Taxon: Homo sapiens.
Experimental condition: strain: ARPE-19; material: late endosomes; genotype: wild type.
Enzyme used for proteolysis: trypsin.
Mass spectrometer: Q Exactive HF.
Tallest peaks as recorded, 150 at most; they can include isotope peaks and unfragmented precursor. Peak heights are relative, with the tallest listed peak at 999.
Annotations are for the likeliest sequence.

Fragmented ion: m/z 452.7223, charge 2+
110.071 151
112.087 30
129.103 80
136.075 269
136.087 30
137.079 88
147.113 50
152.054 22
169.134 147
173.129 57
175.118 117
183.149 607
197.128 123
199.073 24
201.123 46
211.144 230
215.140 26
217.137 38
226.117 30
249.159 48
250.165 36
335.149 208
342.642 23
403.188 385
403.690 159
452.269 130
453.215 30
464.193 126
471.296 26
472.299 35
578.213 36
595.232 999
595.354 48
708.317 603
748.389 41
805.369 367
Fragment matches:
175.118	y1
335.149	y2
464.193	y3
595.232	y4
708.317	y5
805.369	y6
403.188	y6++
197.128	b2
169.134	a2
183.149	internal PI-CO
211.144	internal PI
112.087	immonium R-NH3
403.690	y6++ M+1
Peptide candidates:
- VPIMEC[Carbamidomethyl]R | 99%
Intensity explained: 75% | Bonds covered: 6 of 6 | Protein: Slit homolog 3 protein (SLIT3, O75094) | Species: Homo sapiens